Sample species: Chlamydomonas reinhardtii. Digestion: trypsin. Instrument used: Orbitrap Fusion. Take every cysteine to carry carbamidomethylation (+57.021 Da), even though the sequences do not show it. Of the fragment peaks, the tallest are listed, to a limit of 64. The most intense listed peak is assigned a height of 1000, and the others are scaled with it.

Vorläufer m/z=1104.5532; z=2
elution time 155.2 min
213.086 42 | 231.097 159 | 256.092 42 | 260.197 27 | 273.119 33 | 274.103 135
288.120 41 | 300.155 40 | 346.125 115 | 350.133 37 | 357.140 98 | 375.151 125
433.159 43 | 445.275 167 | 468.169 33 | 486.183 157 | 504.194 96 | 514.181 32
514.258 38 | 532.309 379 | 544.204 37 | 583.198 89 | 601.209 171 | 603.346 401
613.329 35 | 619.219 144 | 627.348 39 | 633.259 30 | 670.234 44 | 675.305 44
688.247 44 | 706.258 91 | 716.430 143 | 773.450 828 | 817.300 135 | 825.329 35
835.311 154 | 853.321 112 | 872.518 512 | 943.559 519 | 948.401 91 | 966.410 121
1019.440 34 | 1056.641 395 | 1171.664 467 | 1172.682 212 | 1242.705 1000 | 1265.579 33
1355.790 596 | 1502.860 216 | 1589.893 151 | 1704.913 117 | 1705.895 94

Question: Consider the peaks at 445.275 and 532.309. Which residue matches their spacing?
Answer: With a residue mass of 87.032, serine (S) matches the gap of 87.034.

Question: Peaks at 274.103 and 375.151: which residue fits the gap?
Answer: It works out to 101.048, which fits threonine (T) (residue mass 101.048).

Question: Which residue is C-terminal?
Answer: K = lysine.

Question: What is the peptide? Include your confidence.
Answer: SGETEDSFIADLAVGLASGQIK
How sure: very high

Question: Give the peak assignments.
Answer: 213.09 int. ET-H2O, 231.10 int. ET, 256.09 b3-H2O, 260.20 y2, 273.12 int. SGQ, 274.10 b3, 288.12 int. GET, 300.16 int. IAD, 346.13 int. TED, 350.13 int. DSF, 357.14 b4-H2O, 375.15 b4, 433.16 int. TEDS, 445.28 y4, 486.18 b5-H2O, 504.19 b5, 532.31 y5, 601.21 b6-H2O, 603.35 y6, 619.22 b6, 688.25 b7-H2O, 706.26 b7, 716.43 y7, 773.45 y8, 825.33 a8, 835.31 b8-H2O, 853.32 b8, 872.52 y9, 943.56 y10, 948.40 b9-H2O, 966.41 b9, 1019.44 b10-H2O, 1056.64 y11, 1171.66 y12, 1242.71 y13, 1355.79 y14, 1502.86 y15, 1589.89 y16, 1704.91 y17